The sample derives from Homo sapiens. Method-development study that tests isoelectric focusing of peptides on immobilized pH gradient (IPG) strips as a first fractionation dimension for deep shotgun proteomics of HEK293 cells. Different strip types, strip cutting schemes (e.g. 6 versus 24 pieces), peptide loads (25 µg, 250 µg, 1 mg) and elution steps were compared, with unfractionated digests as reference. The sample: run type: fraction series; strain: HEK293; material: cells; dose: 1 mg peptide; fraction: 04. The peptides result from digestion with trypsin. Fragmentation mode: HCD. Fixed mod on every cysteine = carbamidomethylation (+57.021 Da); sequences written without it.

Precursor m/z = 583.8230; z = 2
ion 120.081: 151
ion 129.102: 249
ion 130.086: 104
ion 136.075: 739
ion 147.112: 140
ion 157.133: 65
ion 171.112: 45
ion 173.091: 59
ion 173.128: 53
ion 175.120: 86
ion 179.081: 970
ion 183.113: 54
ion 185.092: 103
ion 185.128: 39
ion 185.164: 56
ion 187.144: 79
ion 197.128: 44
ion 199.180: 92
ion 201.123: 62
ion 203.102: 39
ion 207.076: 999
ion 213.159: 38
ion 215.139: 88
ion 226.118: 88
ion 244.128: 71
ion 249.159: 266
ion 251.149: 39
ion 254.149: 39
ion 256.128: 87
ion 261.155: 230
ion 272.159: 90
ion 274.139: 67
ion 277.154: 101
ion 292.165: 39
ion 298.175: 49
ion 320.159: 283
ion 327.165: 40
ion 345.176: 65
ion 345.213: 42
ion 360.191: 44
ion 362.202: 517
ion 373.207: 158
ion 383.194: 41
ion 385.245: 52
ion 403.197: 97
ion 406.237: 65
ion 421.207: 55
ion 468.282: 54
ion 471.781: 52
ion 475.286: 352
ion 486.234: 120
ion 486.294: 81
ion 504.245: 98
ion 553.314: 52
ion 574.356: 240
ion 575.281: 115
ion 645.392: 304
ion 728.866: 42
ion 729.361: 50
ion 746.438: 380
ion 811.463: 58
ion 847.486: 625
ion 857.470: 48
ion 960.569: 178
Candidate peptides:
* [+43.0058]-YLTTAVITNK | firm, 99%
Modified residues: carbamylation on the N-terminus | Error: -2.4 ppm | Bond coverage: 9 of 9 | Protein's organism: Homo sapiens | Measured neutral mass: 1165.631 Da | Stretches of unproven order: none
Annotation: {"147.112": "y1", "261.155": "y2", "362.202": "y3", "475.286": "y4", "574.356": "y5", "645.392": "y6", "746.438": "y7", "847.486": "y8", "960.569": "y9", "207.076": "b1", "320.159": "b2", "421.207": "b3", "129.102": "y1-H2O", "130.086": "y1-NH3", "244.128": "y2-NH3", "345.176": "y3-NH3", "471.781": "y9-H2O²⁺", "403.197": "b3-H2O", "504.245": "b4-H2O", "575.281": "b5-H2O", "179.081": "a1", "292.165": "a2", "171.112": "int AV", "173.091": "int TA", "185.092": "int TT-H2O", "185.164": "int VI-CO", "187.144": "int LT-CO", "197.128": "int LT-H2O", "203.102": "int TT", "213.159": "int VI", "215.139": "int LT", "254.149": "int TAV-H2O", "256.128": "int TTA-H2O", "272.159": "int TAV", "274.139": "int TTA", "373.207": "int TTAV", "385.245": "int TAVI", "136.075": "imm. Y"}